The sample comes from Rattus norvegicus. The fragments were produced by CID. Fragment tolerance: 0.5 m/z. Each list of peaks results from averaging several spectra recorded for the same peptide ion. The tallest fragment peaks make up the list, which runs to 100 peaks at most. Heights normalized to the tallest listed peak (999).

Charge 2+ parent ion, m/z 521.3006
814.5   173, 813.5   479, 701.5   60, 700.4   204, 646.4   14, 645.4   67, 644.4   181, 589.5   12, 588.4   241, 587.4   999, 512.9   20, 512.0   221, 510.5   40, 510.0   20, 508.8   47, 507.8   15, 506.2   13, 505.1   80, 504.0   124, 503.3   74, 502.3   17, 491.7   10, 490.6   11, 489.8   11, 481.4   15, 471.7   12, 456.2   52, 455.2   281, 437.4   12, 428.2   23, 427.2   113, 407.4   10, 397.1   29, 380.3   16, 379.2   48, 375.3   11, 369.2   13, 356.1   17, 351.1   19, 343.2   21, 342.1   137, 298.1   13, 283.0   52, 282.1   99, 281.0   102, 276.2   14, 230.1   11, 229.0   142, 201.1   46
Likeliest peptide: VELLPDVTR
Reliability: 0.99
Mods: none | Molecular formula: C46H80N12O15 | Intensity explained: 66% | Bond coverage: 3 of 8
What each peak is: 201.1 -> a2+, 229.0 -> b2+, 342.1 -> b3+, 427.2 -> a4+, 455.2 -> b4+, 456.2 -> b4+ 13C, 587.4 -> y5+, 588.4 -> y5+ 13C, 700.4 -> y6+, 701.5 -> y6+ 13C, 813.5 -> y7+, 814.5 -> y7+ 13C